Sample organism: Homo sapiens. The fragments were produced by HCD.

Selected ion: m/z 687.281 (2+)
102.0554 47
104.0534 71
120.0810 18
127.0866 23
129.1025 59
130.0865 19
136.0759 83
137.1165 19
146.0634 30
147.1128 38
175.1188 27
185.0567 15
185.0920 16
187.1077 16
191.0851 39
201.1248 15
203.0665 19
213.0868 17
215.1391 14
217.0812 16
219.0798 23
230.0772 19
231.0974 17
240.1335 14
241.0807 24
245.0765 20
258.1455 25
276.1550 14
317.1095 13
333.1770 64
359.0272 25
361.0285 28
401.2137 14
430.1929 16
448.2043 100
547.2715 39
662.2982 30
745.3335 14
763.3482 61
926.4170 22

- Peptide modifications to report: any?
  Yes, record deamidation on N9.

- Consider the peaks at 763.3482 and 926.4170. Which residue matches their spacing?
  The separation is 163.0688, consistent with tyrosine (Y) at residue mass 163.0633.

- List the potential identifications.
  #1 MSDNYTDVN[Deamidated]GEK [99%]

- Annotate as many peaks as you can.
  147.1128 -> y1, 276.1550 -> y2, 333.1770 -> y3, 448.2043 -> y4, 547.2715 -> y5, 662.2982 -> y6, 763.3482 -> y7, 926.4170 -> y8, 219.0798 -> b2, 129.1025 -> y1-H2O, 130.0865 -> y1-NH3, 258.1455 -> y2-H2O, 430.1929 -> y4-H2O, 745.3335 -> y7-H2O, 191.0851 -> a2, 185.0567 -> internal-SD-H2O, 203.0665 -> internal-SD, 217.0812 -> internal-TD, 230.0772 -> internal-DN, 317.1095 -> internal-SDN, 102.0554 -> imm. E, 104.0534 -> imm. M, 136.0759 -> imm. Y

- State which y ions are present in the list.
  y1, y2, y3, y4, y5, y6, y7 and y8.

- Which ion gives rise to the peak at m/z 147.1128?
  Ion y1 is the peak at m/z 147.1128: the last residue (K), charge 1+.